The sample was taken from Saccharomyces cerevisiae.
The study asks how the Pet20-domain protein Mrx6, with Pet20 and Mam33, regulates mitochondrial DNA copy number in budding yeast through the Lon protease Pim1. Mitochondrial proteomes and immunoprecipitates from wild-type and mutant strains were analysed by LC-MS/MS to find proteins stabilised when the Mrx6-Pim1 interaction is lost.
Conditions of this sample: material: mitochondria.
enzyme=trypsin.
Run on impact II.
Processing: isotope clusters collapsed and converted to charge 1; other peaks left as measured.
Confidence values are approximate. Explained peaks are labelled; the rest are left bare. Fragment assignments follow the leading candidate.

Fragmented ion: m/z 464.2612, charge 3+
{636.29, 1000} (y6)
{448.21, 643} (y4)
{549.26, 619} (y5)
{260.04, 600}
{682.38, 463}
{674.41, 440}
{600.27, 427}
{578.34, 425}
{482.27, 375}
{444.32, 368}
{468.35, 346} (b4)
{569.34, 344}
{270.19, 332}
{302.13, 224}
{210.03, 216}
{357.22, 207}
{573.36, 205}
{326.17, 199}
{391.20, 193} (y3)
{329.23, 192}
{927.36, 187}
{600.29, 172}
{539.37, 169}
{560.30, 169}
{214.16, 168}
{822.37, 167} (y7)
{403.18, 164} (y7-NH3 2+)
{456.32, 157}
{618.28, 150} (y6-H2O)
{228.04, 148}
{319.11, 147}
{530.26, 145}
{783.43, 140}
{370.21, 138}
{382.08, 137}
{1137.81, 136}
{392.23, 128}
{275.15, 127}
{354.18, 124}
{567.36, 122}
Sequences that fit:
  KILITWSTGTDR, 0.99
PTMs: none | Chemical formula: C62H103N17O19 | Calculated mass: 1389.7616 Da | From protein: Altered inheritance of mitochondria protein 23, mitochondrial (AIM23, P47015) | Position in protein: 88-99 | Precursor neutral mass: 1389.762 Da | Stretches of unproven order: K1-I4, T10-R12